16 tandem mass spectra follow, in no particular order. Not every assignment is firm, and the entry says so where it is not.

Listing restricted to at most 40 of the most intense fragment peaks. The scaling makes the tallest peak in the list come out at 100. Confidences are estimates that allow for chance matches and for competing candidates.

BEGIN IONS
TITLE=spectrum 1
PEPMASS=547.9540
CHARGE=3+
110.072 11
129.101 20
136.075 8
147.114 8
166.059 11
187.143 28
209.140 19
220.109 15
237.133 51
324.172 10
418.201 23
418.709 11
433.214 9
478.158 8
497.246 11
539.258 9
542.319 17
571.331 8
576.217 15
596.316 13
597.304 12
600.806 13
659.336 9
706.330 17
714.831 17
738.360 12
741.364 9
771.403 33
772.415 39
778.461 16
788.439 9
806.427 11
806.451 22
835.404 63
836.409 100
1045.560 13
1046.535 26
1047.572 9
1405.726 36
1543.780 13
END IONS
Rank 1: not identified

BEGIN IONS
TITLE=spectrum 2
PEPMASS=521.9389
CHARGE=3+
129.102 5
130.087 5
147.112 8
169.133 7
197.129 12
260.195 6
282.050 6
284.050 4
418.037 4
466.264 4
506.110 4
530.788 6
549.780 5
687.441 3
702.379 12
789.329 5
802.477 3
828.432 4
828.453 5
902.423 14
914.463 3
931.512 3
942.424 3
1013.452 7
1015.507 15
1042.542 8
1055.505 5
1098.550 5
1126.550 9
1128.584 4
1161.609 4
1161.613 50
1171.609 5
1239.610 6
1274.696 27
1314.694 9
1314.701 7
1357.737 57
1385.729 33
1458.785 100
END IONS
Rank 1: not identified

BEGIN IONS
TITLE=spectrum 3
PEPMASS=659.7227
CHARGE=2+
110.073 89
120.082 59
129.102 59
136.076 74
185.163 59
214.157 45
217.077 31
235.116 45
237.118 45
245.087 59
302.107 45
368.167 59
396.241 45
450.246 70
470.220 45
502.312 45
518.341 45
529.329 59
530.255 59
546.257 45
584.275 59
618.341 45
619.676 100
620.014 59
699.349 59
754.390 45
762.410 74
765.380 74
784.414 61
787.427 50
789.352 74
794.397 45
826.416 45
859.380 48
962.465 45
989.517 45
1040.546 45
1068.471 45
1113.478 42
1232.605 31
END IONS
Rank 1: unidentified

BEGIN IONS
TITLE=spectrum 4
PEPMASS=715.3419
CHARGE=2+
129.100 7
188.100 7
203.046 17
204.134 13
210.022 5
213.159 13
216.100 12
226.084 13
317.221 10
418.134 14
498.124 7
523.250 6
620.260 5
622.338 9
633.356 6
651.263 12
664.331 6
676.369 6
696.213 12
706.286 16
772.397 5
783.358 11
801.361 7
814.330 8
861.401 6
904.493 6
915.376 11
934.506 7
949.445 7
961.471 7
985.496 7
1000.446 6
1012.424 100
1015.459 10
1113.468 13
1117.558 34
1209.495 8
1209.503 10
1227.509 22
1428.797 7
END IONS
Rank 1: unassigned

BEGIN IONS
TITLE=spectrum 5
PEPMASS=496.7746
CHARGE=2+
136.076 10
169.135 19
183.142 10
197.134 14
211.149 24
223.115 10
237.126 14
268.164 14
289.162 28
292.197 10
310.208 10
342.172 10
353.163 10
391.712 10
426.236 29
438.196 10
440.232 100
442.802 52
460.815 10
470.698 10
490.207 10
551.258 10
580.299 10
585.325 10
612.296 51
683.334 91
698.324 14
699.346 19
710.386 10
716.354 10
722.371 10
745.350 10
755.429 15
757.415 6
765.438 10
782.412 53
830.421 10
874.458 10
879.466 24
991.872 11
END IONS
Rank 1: not identified

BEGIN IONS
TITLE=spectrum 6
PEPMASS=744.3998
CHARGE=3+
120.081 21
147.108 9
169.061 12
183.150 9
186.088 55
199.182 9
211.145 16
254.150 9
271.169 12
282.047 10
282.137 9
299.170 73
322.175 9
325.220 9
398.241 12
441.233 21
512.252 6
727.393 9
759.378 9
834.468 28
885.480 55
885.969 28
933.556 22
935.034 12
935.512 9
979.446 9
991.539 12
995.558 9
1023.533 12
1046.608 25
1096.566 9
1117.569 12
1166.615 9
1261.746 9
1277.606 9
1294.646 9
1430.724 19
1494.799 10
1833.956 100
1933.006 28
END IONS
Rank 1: GQLVPLETVLDM[+15.9949]LRDAM[+15.9949]VAK - weak, 55%
Interpreted peaks: [(1833.956, "y16"), (299.170, "b3"), (186.088, "b2"), (1933.006, "y17"), (441.233, "internal PLET"), (211.145, "internal PL"), (398.241, "b4"), (169.061, "b2-NH3"), (1023.533, "y18++"), (1117.569, "y10-CH4SO"), (183.150, "internal PL-CO"), (1277.606, "y11-NH3"), (1294.646, "y11")]

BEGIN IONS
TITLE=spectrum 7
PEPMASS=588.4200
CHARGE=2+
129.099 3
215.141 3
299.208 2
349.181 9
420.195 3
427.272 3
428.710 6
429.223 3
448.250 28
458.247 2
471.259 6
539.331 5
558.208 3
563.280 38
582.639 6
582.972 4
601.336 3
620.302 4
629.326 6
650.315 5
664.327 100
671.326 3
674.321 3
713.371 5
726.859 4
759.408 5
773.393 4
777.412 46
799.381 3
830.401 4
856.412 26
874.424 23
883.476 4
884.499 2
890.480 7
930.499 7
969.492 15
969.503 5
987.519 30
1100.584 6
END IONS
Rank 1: not identified

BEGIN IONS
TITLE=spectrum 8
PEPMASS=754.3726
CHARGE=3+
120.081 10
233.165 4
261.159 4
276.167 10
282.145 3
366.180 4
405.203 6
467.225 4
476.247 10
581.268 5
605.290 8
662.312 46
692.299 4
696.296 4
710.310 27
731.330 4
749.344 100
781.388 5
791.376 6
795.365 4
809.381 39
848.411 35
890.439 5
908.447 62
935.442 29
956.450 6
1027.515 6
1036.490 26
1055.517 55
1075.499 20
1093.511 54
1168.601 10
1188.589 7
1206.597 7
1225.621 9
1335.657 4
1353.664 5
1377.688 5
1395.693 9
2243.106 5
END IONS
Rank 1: no peptide assigned

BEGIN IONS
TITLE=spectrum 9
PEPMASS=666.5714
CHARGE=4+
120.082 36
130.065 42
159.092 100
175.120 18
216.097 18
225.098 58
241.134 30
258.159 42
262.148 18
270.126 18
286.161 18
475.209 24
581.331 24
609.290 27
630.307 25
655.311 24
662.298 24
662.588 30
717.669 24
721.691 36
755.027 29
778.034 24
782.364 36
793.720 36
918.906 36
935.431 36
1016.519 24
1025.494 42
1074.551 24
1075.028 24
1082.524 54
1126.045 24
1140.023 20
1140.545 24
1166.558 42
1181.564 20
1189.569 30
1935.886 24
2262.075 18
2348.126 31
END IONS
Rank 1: no peptide assigned

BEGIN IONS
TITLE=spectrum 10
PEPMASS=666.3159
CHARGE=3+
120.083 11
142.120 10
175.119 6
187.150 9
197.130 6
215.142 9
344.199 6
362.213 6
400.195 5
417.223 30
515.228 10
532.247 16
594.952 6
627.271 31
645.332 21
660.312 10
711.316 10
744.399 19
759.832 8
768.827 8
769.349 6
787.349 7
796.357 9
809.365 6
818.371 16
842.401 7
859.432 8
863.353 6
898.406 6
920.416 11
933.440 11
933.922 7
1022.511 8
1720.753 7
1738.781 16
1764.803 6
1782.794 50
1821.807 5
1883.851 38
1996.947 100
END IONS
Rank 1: unassigned

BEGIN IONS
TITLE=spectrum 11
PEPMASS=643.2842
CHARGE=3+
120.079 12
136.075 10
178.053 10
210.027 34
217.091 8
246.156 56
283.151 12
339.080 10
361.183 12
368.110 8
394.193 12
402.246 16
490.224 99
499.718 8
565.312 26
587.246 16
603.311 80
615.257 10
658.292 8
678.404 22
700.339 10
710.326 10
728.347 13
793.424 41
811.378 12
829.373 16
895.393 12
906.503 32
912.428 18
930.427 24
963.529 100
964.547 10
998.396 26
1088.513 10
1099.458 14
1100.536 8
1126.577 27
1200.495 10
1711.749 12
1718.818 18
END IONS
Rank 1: unknown

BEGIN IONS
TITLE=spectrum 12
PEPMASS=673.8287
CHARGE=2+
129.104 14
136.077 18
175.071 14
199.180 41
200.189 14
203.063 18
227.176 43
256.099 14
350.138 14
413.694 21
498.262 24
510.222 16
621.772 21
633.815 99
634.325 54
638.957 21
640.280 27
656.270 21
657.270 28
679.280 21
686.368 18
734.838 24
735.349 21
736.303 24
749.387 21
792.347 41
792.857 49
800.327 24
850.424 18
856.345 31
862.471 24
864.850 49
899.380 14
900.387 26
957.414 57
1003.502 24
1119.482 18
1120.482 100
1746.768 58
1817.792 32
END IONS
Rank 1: none found

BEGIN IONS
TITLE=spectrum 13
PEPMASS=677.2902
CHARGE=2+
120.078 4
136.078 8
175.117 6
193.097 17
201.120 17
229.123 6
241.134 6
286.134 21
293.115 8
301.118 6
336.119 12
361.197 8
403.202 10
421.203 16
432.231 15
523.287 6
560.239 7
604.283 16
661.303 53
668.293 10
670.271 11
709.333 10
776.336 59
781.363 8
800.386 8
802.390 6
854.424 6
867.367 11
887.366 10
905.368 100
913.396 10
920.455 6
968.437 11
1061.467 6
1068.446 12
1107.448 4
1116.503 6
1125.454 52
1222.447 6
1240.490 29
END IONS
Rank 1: no confident match

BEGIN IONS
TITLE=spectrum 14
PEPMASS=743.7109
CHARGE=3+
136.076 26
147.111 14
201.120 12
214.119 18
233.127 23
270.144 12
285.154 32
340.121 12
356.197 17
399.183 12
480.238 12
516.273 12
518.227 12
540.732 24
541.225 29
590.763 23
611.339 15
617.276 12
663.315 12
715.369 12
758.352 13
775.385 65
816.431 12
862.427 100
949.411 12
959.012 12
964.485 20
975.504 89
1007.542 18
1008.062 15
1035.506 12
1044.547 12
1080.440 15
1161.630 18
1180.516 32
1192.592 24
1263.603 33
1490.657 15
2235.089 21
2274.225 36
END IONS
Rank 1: unassigned

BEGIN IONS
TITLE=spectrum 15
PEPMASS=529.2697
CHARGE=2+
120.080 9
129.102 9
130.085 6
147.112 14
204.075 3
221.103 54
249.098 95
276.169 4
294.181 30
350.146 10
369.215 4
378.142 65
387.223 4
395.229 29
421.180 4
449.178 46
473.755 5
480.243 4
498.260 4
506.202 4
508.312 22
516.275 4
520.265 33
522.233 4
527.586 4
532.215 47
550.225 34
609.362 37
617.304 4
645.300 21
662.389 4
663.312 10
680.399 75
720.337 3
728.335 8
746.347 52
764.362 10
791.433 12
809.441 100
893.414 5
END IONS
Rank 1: none found

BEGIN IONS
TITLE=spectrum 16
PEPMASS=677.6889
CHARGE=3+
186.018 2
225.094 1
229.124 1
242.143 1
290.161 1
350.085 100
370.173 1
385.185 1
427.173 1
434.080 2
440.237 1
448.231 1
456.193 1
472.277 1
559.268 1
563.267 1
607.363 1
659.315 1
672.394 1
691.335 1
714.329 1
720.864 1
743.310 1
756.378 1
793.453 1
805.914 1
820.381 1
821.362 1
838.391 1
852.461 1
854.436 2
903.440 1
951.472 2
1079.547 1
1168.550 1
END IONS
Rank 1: no reliable match

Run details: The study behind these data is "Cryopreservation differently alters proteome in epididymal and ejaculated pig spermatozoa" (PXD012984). Sample from Sus scrofa domesticus. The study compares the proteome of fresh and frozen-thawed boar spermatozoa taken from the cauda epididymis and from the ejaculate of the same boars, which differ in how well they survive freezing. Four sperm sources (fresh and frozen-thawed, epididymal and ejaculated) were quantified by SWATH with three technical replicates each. Sample details: material: spermatozoa. The digesting enzyme was trypsin. Analysis was carried out on TripleTOF 5600.